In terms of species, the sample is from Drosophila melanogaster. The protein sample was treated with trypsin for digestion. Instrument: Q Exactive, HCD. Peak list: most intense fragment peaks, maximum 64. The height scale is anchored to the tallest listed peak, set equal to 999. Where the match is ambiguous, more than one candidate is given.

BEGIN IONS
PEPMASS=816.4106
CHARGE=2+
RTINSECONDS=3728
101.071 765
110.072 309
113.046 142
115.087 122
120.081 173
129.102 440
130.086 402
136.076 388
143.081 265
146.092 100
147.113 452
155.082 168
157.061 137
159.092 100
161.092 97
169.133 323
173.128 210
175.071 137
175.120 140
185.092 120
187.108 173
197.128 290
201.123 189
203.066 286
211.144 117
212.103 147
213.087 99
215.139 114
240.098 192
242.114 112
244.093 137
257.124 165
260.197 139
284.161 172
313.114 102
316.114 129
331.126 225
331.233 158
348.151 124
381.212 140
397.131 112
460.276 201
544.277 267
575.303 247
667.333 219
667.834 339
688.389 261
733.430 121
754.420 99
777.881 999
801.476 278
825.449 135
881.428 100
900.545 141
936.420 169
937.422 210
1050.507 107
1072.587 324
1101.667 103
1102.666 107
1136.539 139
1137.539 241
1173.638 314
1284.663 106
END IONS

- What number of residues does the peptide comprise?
  15 amino acid residues.

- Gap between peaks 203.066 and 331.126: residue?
  With a residue mass of 128.059, glutamine (Q) matches the gap of 128.060.

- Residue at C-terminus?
  K = lysine.

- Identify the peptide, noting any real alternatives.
  SDQQTGDVLLDEALK - 0.99

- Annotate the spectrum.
  147.113 (y1+), 260.197 (y2+), 331.233 (y3+), 460.276 (y4+), 575.303 (y5+), 688.389 (y6+), 801.476 (y7+), 900.545 (y8+), 1072.587 (y10+), 1173.638 (y11+), 203.066 (b2+), 331.126 (b3+), 129.102 (y1-H2O+), 130.086 (y1-NH3+), 1284.663 (y12-NH3+), 313.114 (b3-H2O+), 175.071 (a2+), 316.114 (internal-DEA), 101.071 (Imm-Q)

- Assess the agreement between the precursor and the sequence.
  The error is +1.0 ppm, given a calculated m/z of 816.4098.

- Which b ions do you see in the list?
  b2 and b3.